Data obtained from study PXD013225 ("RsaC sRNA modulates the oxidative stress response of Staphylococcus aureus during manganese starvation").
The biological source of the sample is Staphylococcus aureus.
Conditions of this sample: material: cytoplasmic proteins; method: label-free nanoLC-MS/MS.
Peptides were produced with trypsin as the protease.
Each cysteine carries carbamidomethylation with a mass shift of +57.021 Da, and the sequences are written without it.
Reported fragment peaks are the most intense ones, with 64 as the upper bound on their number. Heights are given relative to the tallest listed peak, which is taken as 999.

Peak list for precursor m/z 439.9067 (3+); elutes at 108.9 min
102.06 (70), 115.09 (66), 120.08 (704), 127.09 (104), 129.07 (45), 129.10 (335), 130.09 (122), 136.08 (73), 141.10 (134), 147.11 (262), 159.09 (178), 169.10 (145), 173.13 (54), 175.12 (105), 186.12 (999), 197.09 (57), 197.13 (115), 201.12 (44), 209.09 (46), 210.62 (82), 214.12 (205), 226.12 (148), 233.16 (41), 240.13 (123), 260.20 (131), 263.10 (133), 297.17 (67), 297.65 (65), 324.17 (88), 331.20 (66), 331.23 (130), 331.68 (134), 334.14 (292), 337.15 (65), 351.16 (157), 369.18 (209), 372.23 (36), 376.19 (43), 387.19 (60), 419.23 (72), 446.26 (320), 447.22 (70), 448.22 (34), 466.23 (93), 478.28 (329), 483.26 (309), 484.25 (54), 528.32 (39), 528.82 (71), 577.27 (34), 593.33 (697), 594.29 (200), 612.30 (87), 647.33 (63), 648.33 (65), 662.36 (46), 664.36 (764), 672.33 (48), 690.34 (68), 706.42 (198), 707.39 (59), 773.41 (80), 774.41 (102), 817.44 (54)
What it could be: {"EKEPQIFDAIK": "99%"}
Calculated mass: 1316.6976 Da; Mass error: +0.5 ppm; Explained intensity: 47%; Bond coverage: 7 of 10; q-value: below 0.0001; Observed mass: 1316.698 Da; Stretches of unproven order: E1-E3, P4-Q5
Peak annotations: 102.06 a1; 120.08 imm F; 129.10 y1-H2O; 130.09 y1-NH3; 147.11 y1; 240.13 b2-H2O; 260.20 y2; 297.17 y5^2; 297.65 b5-H2O^2; 331.23 y3; 334.14 int FDA; 369.18 b3-H2O; 376.19 int IFD; 387.19 b3; 446.26 y4; 447.22 int IFDA; 466.23 b4-H2O; 483.26 int KEPQ; 593.33 y5; 594.29 b5-H2O; 612.30 b5; 672.33 int PQIFDA; 706.42 y6; 817.44 y7-NH3